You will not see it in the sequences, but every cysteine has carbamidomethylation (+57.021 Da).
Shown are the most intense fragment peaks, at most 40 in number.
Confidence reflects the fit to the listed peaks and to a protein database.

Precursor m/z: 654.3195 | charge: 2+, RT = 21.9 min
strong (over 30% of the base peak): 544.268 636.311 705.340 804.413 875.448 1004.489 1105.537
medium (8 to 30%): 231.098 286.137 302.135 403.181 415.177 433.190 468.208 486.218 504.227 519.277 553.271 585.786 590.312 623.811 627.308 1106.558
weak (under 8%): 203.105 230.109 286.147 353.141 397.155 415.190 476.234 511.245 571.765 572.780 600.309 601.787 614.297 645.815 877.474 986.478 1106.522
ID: TTTEAVDAATAEK, 99%
PTMs: none
Formula: C53H90N14O24
Calculated mass: 1306.6252 Da
Precursor error: -0.6 ppm
Explained intensity: 75%
Bonds covered: 7 of 12
From protein: Immunoglobulin G-binding protein G (spg, P06654)
Location: 242-254
Cleavage: one end was not made by the enzyme
Order taken from the database: A9-K13
Peak annotations:
203.11  b2+
231.10  internal-TE
286.14  b3-H2O+
302.14  internal-TEA
403.18  internal-TTEA
415.18  b4-H2O+
433.19  b4+
476.23  a5+
486.22  b5-H2O+
504.23  b5+
519.28  y5+
544.27  y11-H2O++
553.27  y11++
590.31  y6+
705.34  y7+
804.41  y8+
875.45  y9+
986.48  y10-H2O+
1004.49  y10+
1105.54  y11+

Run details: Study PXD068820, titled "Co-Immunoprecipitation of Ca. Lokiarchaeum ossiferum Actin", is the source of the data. Derived from Candidatus Lokiarchaeum ossiferum. Conditions of this sample: material: formaldehyde-crosslinked cell lysate; treatment: anti-Lokiactin antibody pull-down; extract: immunoprecipitation, on-bead digest. Cleaved with trypsin. MS used: timsTOF HT.